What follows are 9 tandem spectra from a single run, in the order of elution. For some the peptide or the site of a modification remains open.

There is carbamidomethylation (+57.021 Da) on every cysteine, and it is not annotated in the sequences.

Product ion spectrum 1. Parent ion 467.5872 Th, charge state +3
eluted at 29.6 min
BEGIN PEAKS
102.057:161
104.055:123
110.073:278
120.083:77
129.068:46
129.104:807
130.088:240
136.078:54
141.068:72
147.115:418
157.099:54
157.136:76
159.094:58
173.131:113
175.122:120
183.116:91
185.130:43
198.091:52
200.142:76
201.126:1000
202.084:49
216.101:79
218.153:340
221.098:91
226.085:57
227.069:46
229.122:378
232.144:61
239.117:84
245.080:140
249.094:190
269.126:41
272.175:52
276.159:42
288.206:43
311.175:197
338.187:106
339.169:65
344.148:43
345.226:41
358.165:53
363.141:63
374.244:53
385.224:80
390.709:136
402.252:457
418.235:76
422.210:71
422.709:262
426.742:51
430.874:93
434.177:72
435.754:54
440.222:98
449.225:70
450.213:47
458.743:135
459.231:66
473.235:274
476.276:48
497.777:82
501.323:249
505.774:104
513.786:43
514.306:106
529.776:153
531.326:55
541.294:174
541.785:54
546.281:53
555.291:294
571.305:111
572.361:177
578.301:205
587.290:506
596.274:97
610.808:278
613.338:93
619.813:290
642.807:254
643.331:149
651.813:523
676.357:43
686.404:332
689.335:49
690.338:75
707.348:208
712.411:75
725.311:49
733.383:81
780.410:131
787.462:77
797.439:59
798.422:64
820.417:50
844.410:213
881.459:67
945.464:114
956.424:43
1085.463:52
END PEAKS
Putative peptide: MKN[+0.9840]SQVVHSIEK (prob. 0.80)
Peaks accounted for: y1+ 147.115, y2+ 276.159, y4+ 476.276, y5+ 613.338, y6+ 712.411, y9++ 513.786, y10++ 571.305, b6+ 689.335, y1-H2O+ 129.104, y1-NH3+ 130.088, imm E 102.057, imm M 104.055, imm H 110.073

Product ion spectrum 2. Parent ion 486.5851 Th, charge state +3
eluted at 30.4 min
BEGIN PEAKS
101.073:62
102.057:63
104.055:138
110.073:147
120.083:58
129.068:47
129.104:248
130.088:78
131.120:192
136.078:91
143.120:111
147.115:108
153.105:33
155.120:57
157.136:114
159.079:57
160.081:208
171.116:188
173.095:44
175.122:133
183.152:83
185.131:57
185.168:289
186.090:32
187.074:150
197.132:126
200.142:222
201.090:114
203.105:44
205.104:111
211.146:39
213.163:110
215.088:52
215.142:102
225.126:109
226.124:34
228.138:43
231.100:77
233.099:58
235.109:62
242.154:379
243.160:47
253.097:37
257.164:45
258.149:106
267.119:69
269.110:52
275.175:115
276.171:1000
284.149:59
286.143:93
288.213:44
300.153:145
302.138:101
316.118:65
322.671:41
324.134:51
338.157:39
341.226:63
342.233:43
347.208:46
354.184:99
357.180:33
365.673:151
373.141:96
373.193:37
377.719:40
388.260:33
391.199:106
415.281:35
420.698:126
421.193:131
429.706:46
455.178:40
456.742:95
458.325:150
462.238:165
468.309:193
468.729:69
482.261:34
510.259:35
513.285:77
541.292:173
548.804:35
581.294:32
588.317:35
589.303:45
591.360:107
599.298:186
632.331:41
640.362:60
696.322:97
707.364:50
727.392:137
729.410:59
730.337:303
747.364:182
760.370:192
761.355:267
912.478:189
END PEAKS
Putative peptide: MTEAIGQSVGHTAR (prob. 0.90)
Peaks accounted for: y1+ 175.122, y3+ 347.208, y5+ 541.292, y6+ 640.362, y7+ 727.392, y9+ 912.478, y9++ 456.742, y10++ 513.285, y11++ 548.804, b2+ 233.099, b2-H2O+ 215.088, a2+ 205.104, imm Q 101.073, imm E 102.057, imm M 104.055, imm H 110.073

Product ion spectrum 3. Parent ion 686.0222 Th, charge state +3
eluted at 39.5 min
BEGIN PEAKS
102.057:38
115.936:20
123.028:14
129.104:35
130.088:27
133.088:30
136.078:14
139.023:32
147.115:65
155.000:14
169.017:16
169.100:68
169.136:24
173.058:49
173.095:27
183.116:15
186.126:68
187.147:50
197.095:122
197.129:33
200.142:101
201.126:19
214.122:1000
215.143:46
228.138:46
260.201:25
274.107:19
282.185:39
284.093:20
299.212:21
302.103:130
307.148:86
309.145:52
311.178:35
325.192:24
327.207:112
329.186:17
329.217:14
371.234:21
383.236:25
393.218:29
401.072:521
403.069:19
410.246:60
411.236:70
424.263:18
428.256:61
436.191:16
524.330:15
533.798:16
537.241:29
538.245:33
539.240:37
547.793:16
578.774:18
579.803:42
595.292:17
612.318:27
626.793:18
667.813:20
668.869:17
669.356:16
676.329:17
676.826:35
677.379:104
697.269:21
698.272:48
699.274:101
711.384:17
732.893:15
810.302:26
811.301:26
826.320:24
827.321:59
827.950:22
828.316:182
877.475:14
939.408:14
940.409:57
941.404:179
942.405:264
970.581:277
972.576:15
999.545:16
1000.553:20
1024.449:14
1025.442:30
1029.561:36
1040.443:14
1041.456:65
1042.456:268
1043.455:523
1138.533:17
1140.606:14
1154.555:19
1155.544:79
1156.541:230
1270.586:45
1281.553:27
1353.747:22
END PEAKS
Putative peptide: DGEVTAEPVQGQNGYHIIK selected as M+1 (prob. 0.85)
Peaks accounted for: y1+ 147.115, y2+ 260.201, y3++ 187.147, y9+ 1029.561, y12+ 1353.747, y12++ 677.379, y15++ 827.950, y16++ 877.475, b2+ 173.058, b3+ 302.103, y1-H2O+ 129.104, y1-NH3+ 130.088, y10-NH3+ 1140.606, y12-NH3++ 668.869, y13-H2O++ 732.893, b3-H2O+ 284.093, a3+ 274.107, imm E 102.057, imm Y 136.078

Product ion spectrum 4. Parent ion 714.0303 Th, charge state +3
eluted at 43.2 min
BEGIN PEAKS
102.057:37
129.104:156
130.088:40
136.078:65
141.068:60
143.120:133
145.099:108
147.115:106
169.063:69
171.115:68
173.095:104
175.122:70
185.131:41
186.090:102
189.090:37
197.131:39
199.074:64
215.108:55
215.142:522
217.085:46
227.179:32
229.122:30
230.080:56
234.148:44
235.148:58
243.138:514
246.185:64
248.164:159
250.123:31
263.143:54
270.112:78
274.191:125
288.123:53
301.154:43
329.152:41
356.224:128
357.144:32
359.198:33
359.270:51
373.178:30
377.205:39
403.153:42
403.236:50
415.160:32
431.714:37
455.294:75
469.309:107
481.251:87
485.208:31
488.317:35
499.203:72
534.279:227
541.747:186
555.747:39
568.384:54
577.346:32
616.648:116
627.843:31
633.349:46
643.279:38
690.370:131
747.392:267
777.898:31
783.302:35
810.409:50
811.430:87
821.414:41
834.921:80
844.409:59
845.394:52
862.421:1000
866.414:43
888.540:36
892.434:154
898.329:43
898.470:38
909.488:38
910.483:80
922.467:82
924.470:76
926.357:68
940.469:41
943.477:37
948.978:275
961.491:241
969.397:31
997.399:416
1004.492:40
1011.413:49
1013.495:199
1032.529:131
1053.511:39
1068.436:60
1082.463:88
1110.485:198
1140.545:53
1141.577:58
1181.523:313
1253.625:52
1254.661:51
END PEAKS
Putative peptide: IEIDNNADLKDGTYSLETK selected as M+1 (prob. 0.99)
Peaks accounted for: y1+ 147.115, y2+ 248.164, y3+ 377.205, y8+ 898.470, y9+ 1013.495, y11++ 627.843, y14++ 777.898, y15++ 834.921, y16++ 892.434, y17++ 948.978, b2+ 243.138, b3+ 356.224, y1-H2O+ 129.104, y1-NH3+ 130.088, y3-H2O+ 359.198, y17-NH3++ 940.469, y18-H2O++ 1004.492, a2+ 215.142, int. KDG 301.154, int. DNNA 415.160, imm E 102.057, imm Y 136.078

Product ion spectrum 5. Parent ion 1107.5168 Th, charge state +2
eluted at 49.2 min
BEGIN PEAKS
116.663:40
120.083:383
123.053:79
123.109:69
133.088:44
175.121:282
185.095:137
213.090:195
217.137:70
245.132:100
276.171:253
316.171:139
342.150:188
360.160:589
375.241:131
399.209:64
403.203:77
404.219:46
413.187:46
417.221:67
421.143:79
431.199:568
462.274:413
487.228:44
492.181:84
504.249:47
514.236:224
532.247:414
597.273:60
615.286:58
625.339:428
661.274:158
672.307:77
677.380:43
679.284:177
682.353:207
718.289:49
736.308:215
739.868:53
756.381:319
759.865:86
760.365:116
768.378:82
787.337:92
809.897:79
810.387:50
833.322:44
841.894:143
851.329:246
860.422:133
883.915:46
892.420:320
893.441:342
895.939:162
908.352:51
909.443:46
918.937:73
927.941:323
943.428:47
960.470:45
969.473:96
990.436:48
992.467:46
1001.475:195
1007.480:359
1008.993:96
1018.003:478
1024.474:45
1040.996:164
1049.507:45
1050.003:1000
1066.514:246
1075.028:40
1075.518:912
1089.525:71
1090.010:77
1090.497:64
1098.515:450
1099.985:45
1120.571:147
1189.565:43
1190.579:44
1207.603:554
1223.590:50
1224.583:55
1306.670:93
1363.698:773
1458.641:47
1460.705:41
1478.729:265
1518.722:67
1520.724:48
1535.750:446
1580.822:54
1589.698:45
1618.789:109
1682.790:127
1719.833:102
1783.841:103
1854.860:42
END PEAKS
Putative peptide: DPFATM[+15.9949]GN[+0.9840]GVSLNHMYSVTR (prob. 0.99)
Peaks accounted for: y1+ 175.121, y2+ 276.171, y3+ 375.241, y4+ 462.274, y5+ 625.339, y6+ 756.381, y7+ 893.441, y8+ 1007.480, y9+ 1120.571, y10+ 1207.603, y11+ 1306.670, y12+ 1363.698, y12++ 682.353, y13+ 1478.729, y13++ 739.868, y14+ 1535.750, y14++ 768.378, y15+ 1682.790, y15++ 841.894, y16+ 1783.841, y16++ 892.420, y17+ 1854.860, y17++ 927.941, y18++ 1001.475, y19++ 1050.003, b2+ 213.090, b3+ 360.160, b4+ 431.199, b5+ 532.247, b6+ 679.284, b7+ 736.308, b8+ 851.329, b9+ 908.352, b14+ 1458.641, b15+ 1589.698, y10-NH3+ 1190.579, y13-H2O+ 1460.705, y14-NH3+ 1518.722, y14-NH3++ 759.865, y15-CH4SO+ 1618.789, y15-CH4SO++ 809.897, y16-CH4SO+ 1719.833, y16-CH4SO++ 860.422, y16-NH3++ 883.915, y17-CH4SO++ 895.939, y17-H2O++ 918.937, y18-CH4SO++ 969.473, y18-H2O++ 992.467, y19-CH4SO++ 1018.003, y19-H2O++ 1040.996, b3-H2O+ 342.150, b4-H2O+ 413.187, b5-H2O+ 514.236, b6-CH4SO+ 615.286, b6-H2O+ 661.274, b7-CH4SO+ 672.307, b7-H2O+ 718.289, b8-CH4SO+ 787.337, b8-H2O+ 833.322, b10-CH4SO+ 943.428, a2+ 185.095, a4+ 403.203, a5+ 504.249, parent-CH4SO++ 1075.518, parent-H2O++ 1098.515, int. PF-CO 217.137, int. PF 245.132, int. PFA 316.171, int. PFAT 417.221, int. TM[+15.9949]GN[+0.9840] 421.143, imm F 120.083, y14-NH3++ M+1 760.365

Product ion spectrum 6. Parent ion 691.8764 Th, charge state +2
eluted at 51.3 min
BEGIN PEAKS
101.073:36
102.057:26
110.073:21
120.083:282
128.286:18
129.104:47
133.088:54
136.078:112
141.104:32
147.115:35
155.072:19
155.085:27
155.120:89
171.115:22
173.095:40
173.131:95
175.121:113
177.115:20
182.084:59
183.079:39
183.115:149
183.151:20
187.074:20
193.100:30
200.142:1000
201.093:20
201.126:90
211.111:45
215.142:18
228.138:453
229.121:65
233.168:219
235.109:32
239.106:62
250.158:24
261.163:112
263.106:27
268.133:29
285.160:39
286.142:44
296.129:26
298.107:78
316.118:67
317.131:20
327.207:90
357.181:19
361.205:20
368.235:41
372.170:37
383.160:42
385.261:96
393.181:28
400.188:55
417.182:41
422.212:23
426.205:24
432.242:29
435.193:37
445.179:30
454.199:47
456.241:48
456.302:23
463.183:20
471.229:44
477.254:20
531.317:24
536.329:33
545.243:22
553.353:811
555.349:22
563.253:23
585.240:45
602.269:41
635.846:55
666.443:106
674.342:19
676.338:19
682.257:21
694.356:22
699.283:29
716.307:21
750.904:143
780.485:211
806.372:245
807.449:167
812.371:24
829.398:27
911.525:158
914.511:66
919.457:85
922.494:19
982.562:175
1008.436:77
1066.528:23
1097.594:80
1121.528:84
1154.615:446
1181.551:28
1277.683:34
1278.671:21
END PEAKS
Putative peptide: NLGDAMNIPAPIR selected as M+1 (prob. 0.99)
Peaks accounted for: y1+ 175.121, y3+ 385.261, y4+ 456.302, y5+ 553.353, y6+ 666.443, y7+ 780.485, y8+ 911.525, y9+ 982.562, y10+ 1097.594, y11+ 1154.615, b2+ 228.138, b3+ 285.160, b4+ 400.188, b5+ 471.229, b6+ 602.269, b7+ 716.307, b8+ 829.398, y3-NH3+ 368.235, y5-NH3+ 536.329, b2-NH3+ 211.111, b3-NH3+ 268.133, b4-NH3+ 383.160, b5-NH3+ 454.199, b6-NH3+ 585.240, b7-NH3+ 699.283, b8-NH3+ 812.371, a2+ 200.142, int. LG 171.115, int. DA 187.074, int. LGD 286.142, int. AMN 317.131, int. LGDA 357.181

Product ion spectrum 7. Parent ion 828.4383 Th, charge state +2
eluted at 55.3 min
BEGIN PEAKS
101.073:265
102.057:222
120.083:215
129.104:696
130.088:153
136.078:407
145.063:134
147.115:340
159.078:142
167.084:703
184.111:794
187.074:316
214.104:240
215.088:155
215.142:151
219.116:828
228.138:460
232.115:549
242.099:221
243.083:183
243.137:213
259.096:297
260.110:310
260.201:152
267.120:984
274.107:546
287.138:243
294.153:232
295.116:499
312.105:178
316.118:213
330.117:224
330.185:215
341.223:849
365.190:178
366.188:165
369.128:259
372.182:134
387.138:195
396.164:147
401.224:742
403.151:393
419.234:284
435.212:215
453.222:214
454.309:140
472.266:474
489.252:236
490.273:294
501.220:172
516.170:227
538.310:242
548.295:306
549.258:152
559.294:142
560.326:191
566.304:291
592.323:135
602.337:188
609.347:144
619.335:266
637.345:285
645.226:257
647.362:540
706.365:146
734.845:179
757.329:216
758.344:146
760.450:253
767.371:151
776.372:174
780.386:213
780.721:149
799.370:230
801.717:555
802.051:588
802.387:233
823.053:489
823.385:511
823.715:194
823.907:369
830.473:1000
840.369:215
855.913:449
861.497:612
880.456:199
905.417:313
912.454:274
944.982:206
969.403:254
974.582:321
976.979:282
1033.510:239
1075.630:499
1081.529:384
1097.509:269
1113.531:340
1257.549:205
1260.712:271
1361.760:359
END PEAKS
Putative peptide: YMTGQTLTISGGWLK (prob. 0.99)
Peaks accounted for: y1+ 147.115, y2+ 260.201, y5+ 560.326, y6+ 647.362, y7+ 760.450, y8+ 861.497, y9+ 974.582, y10+ 1075.630, y12+ 1260.712, y13+ 1361.760, b2+ 295.116, b3+ 396.164, y1-H2O+ 129.104, y1-NH3+ 130.088, a2+ 267.120, imm Q 101.073, imm Y 136.078

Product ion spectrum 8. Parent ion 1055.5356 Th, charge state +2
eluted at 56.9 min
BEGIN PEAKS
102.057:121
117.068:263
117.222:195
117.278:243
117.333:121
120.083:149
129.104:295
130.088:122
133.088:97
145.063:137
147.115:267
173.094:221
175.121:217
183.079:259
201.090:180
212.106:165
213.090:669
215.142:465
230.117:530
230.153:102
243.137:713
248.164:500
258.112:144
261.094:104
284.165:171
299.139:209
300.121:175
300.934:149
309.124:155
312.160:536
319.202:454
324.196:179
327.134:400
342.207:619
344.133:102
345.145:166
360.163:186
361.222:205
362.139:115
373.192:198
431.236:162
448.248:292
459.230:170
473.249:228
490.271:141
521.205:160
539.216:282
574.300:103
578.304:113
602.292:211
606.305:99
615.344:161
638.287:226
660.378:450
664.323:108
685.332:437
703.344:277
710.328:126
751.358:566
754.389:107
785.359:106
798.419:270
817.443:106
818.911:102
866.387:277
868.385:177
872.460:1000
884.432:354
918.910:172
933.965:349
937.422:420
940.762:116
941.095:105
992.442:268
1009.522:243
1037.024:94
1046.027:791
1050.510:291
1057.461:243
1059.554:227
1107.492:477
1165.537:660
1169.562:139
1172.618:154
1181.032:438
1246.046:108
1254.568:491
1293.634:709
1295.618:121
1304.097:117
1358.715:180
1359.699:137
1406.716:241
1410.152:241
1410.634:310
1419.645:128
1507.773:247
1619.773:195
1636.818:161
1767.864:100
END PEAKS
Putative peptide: EIVMETIKDLADSSEEATK selected as M+1 (prob. 0.99)
Peaks accounted for: y1+ 147.115, y2+ 248.164, y3+ 319.202, y4+ 448.248, y6+ 664.323, y7+ 751.358, y8+ 866.387, y9+ 937.422, y10+ 1050.510, y11+ 1165.537, y12+ 1293.634, y13+ 1406.716, y14+ 1507.773, y14++ 754.389, y15+ 1636.818, y15++ 818.911, y16+ 1767.864, y16++ 884.432, y17++ 933.965, b2+ 243.137, b3+ 342.207, b4+ 473.249, b5+ 602.292, b6+ 703.344, b9+ 1059.554, b12+ 1358.715, y1-H2O+ 129.104, y1-NH3+ 130.088, y2-H2O+ 230.153, b3-H2O+ 324.196, b6-H2O+ 685.332, b7-H2O+ 798.419, a1+ 102.057, a2+ 215.142, a5+ 574.300, parent-H2O++ 1046.027, int. AT 173.094, int. EA-H2O 183.079, int. EA 201.090, int. ME 261.094, int. VME 360.163

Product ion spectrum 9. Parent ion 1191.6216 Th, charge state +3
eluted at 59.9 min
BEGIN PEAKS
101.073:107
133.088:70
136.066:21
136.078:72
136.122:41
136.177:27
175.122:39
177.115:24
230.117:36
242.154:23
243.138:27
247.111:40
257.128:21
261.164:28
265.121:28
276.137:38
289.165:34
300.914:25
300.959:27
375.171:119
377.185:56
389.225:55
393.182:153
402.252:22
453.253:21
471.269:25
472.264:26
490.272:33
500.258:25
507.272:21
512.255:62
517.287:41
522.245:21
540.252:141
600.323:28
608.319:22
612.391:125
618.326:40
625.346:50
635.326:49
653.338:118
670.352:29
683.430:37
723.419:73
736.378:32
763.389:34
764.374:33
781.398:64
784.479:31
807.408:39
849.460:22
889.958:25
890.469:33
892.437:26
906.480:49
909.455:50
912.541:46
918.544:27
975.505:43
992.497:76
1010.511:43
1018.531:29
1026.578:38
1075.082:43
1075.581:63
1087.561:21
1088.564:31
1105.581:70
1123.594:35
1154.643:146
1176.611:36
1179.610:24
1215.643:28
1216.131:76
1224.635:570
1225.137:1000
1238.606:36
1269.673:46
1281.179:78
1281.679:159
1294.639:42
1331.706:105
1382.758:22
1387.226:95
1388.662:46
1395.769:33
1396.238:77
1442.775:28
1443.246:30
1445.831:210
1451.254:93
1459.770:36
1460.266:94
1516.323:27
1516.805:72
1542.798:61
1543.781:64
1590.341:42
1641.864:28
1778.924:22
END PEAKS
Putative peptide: YTQFLQQTIPSDLSGLHVCLDGANGATAPLLNR selected as M+2 (prob. 0.99)
Peaks accounted for: y1+ 175.122, y2+ 289.165, y3+ 402.252, y5+ 612.391, y6+ 683.430, y7+ 784.479, y9+ 912.541, y10+ 1026.578, y12+ 1154.643, y13+ 1269.673, y14+ 1382.758, y15+ 1542.798, y16+ 1641.864, y17+ 1778.924, y17++ 889.958, y20++ 1018.531, y21++ 1075.082, y24++ 1224.635, y25++ 1281.179, y26++ 1331.706, y28++ 1459.770, b2+ 265.121, b3+ 393.182, b4+ 540.252, b5+ 653.338, b6+ 781.398, b7+ 909.455, b8+ 1010.511, b9+ 1123.594, y24-H2O++ 1215.643, y24-NH3++ 1216.131, y27-NH3++ 1387.226, y28-NH3++ 1451.254, b2-H2O+ 247.111, b3-H2O+ 375.171, b4-H2O+ 522.245, b5-H2O+ 635.326, b6-H2O+ 763.389, b6-NH3+ 764.374, b7-NH3+ 892.437, b8-H2O+ 992.497, b9-H2O+ 1105.581, a4+ 512.255, a5+ 625.346, int. TQ 230.117, int. LQ 242.154, int. QQ 257.128, int. FL 261.164, int. QF 276.137, int. TQF 377.185, int. QFL 389.225, int. TQFL 490.272, int. QFLQ 517.287, imm Q 101.073, imm Y 136.078, y21++ M+1 1075.581, y24++ M+1 1225.137, y25++ M+1 1281.679, y28++ M+1 1460.266

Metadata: Experimental condition: material: bacterial cells; medium: meat simulation medium; time: exponential growth phase. Proteins were digested with trypsin. Mass spectrometer Q Exactive HF-X, fragmentation HCD.